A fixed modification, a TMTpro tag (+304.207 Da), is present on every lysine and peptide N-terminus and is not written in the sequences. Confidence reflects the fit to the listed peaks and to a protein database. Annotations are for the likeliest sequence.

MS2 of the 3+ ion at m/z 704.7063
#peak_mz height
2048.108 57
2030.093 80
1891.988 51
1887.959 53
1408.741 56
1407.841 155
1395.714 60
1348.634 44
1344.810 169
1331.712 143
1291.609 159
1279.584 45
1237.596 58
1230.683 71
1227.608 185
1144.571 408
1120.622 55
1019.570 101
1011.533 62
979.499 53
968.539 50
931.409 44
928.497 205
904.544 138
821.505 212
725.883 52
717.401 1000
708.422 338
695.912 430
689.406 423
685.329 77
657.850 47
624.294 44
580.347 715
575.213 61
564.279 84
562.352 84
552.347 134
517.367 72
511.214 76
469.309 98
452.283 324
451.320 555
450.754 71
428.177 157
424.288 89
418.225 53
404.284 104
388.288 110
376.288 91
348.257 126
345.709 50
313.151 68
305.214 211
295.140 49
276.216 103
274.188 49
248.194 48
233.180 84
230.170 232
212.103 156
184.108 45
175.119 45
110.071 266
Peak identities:
- y1 +K, 451.320
- y3 +QE, 708.422
- y4 +L, 821.505
- y5 +M(+15.99), 968.539
- y9, 1395.714
- b1 +F, 452.283
- b2 +Q, 580.347
- b3 +H, 717.401
- b5 +PN, 928.497
- b7 +TD, 1144.571
- b8 +M(+15.99), 1291.609
- y2-H2O, 562.352
- y3-H2O++, 345.709
- y5-CH4SO, 904.544
- y6-CH4SO, 1019.570
- y7-CH4SO, 1120.622
- y9-CH4SO, 1331.712
- b6-H2O, 1011.533
- b7-NH3++, 564.279
- b8-CH4SO, 1227.608
- a1, 424.288
- a2, 552.347
- a3, 689.406
- PN-CO internal, 184.108
- PN internal, 212.103
- PNT-H2O internal, 295.140
- PNT internal, 313.151
- PNTD internal, 428.177
- PNTDM(+15.99) internal, 575.213
- imm(H), 110.071
- intact tag, 305.214
Possible identities:
* FQHPNTDM(+15.99)LQEK, probability 0.99
Theoretical neutral mass: 2111.0967 Da
Intensity explained: 69%
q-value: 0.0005
Source protein: Caveolae-associated protein 2 (Cavin2, Q63918)
Location: 11-22
Species: Mus musculus
Neutral mass: 2111.097 Da

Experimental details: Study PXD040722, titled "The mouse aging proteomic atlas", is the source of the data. Sample species: Mus musculus. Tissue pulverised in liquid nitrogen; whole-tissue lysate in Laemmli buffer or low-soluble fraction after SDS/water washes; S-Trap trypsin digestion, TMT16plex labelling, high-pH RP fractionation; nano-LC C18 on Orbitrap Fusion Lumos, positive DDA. Conditions of this sample: strain: C57BL/6J; genotype: wild type; mixed in run: ages 6, 15, 24 and 30 months. Protease: trypsin. MS/MS acquired on Orbitrap Fusion Lumos.